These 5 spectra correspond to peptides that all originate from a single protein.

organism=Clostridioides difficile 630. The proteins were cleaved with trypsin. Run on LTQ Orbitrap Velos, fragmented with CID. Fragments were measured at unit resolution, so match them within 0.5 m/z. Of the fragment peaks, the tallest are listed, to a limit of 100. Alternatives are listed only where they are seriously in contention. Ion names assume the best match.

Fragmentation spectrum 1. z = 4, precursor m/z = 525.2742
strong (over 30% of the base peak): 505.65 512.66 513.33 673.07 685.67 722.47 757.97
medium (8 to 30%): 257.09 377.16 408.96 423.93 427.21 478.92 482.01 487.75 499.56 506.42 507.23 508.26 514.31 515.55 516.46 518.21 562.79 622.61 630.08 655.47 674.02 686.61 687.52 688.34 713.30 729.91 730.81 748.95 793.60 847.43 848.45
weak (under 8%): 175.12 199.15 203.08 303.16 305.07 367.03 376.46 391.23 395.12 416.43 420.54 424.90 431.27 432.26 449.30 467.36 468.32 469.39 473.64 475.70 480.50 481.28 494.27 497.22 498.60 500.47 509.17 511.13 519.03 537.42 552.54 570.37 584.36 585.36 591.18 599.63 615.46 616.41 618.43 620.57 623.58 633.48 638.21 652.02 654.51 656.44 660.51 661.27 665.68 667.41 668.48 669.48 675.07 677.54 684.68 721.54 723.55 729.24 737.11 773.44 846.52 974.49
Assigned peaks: 175.12 = y1, 303.16 = y3, 513.33 = y5, 584.36 = y6, 655.47 = y7, 562.79 = y12²⁺, 974.49 = b9, 487.75 = b9²⁺, 722.47 = b14²⁺, 757.97 = b15²⁺, 793.60 = b16²⁺, 713.30 = b14-H2O²⁺, 748.95 = b15-H2O²⁺, 514.31 = y5 13C, 656.44 = y7 13C
ID: DGSTKEDQLVDALAAAPIAGR, 99%

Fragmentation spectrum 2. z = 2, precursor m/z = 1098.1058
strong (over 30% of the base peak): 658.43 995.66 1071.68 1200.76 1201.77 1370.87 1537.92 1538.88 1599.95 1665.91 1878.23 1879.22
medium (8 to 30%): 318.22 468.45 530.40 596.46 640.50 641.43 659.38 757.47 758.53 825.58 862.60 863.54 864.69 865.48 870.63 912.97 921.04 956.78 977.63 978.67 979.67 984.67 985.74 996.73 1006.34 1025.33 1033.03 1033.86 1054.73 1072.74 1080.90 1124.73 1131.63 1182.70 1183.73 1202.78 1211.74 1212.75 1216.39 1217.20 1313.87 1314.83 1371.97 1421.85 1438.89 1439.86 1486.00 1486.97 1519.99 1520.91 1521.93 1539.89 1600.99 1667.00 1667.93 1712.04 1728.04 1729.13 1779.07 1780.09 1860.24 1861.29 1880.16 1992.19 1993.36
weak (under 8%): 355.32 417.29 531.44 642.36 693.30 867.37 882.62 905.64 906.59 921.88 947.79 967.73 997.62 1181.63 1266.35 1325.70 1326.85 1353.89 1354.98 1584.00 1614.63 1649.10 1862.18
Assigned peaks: 318.22 = y3, 417.29 = y4, 530.40 = y5, 658.43 = y6, 757.47 = y7, 870.63 = y8, 984.67 = y9, 1071.68 = y10, 1200.76 = y11, 1313.87 = y12, 1370.87 = y13, 1486.00 = y14, 1599.95 = y15, 1728.04 = y16, 921.04 = y17²⁺, 956.78 = y18²⁺, 1006.34 = y19²⁺, 355.32 = b4, 468.45 = b5, 596.46 = b6, 825.58 = b8, 882.62 = b9, 995.66 = b10, 1124.73 = b11, 1211.74 = b12, 1325.70 = b13, 1438.89 = b14, 1537.92 = b15, 1665.91 = b16, 1779.07 = b17, 1878.23 = b18, 1992.19 = b19, 640.50 = y6-H2O, 641.43 = y6-NH3, 1054.73 = y10-NH3, 1182.70 = y11-H2O, 1353.89 = y13-NH3, 947.79 = y18-H2O²⁺, 977.63 = b10-H2O, 978.67 = b10-NH3, 1421.85 = b14-NH3, 1519.99 = b15-H2O, 1520.91 = b15-NH3, 1649.10 = b16-NH3, 1183.73 = y11-NH3 or a12, 531.44 = y5 13C, 642.36 = y6-NH3 13C, 659.38 = y6 13C, 758.53 = y7 13C, 979.67 = b10-NH3 13C, 985.74 = y9 13C, 996.73 = b10 13C, 1072.74 = y10 13C, 1201.77 = y11 13C, 1212.75 = b12 13C, 1314.83 = y12 13C, 1326.85 = b13 13C, 1354.98 = y13-NH3 13C, 1371.97 = y13 13C, 1439.86 = b14 13C, 1486.97 = y14 13C, 1521.93 = b15-NH3 13C, 1538.88 = b15 13C, 1600.99 = y15 13C, 1667.00 = b16 13C, 1729.13 = y16 13C, 1780.09 = b17 13C, 1879.22 = b18 13C, 1993.36 = b19 13C
ID: AIVALQNDGIESNLVQLVNGK, 99%

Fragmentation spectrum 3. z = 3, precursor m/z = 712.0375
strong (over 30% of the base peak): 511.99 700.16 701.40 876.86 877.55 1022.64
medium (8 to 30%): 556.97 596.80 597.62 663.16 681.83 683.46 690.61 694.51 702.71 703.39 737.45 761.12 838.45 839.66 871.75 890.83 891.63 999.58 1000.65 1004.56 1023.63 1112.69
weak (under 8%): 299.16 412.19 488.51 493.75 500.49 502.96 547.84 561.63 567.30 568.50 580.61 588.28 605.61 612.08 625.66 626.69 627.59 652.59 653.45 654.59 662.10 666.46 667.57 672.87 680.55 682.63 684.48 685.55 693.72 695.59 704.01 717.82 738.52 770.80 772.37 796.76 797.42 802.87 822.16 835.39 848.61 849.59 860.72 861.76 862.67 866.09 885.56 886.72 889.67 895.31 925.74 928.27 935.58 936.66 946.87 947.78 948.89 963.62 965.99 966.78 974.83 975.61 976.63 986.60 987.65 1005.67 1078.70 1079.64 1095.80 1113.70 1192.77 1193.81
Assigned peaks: 567.30 = y5, 737.45 = y7, 838.45 = y8, 1022.64 = y10, 511.99 = y10²⁺, 681.83 = y13²⁺, 588.28 = b7, 772.37 = b9, 885.56 = b10, 999.58 = b11, 1112.69 = b12, 556.97 = b12²⁺, 1004.56 = y10-H2O, 683.46 = b8-H2O, 690.61 = b15-H2O²⁺, 684.48 = b8-H2O 13C, 738.52 = y7 13C, 1000.65 = b11 13C, 1005.67 = y10-H2O 13C, 1023.63 = y10 13C, 1113.70 = b12 13C
ID: VGDSTAGIAINLPSTGLEYAGK, 99%

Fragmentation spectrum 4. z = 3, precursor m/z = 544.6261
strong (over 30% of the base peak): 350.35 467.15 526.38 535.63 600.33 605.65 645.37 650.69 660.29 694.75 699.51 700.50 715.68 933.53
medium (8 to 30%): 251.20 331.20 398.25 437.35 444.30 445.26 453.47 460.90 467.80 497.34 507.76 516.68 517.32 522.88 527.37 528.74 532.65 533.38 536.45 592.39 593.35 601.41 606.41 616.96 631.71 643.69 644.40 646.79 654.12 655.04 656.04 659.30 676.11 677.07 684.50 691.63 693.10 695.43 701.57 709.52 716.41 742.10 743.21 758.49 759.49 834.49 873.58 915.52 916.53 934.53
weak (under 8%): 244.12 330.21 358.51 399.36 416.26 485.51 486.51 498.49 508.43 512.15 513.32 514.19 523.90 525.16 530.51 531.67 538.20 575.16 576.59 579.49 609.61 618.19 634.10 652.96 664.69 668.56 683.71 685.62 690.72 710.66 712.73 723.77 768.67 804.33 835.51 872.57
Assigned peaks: 244.12 = y2, 600.33 = y6, 699.51 = y7, 350.35 = y7²⁺, 660.29 = y13²⁺, 709.52 = y14²⁺, 834.49 = b8, 933.53 = b9, 467.15 = b9²⁺, 694.75 = b14²⁺, 644.40 = b6-H2O, 645.37 = b6-NH3, 601.41 = y6 13C, 700.50 = y7 13C, 835.51 = b8 13C, 934.53 = b9 13C
ID: ITVSFNDGVVGEVAPK, 99%

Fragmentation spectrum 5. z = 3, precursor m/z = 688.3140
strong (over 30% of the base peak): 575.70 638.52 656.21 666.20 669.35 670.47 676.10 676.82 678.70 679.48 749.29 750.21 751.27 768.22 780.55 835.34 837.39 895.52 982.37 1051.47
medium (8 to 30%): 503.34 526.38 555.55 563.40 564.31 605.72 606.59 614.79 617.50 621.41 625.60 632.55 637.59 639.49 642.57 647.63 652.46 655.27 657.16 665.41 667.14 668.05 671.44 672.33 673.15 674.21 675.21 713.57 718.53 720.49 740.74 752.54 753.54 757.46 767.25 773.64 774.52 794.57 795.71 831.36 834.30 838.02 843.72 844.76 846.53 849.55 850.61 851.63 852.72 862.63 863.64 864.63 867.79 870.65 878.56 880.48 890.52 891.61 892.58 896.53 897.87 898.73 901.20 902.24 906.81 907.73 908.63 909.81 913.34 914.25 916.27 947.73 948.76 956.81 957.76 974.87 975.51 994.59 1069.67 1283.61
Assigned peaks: 503.34 = y4, 617.50 = y5, 780.55 = y6, 895.52 = y7, 994.59 = y8, 975.51 = y17²⁺, 621.41 = b6, 720.49 = b7, 835.34 = b8, 982.37 = b9, 1069.67 = b10, 1283.61 = b12, 642.57 = b12²⁺, 837.39 = b15²⁺, 902.24 = b16²⁺, 896.53 = y7 13C
ID: LGDGDYVDFSVDYNLENK, 99%

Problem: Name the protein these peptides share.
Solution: Precursor of the S-layer proteins (slpA, Q183M8).

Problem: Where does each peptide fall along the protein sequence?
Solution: ITVSFNDGVVGEVAPK (58-73), LGDGDYVDFSVDYNLENK (99-116), VGDSTAGIAINLPSTGLEYAGK (204-225), AIVALQNDGIESNLVQLVNGK (309-329), DGSTKEDQLVDALAAAPIAGR (643-663).

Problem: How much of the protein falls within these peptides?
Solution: 98/719 residues (14%).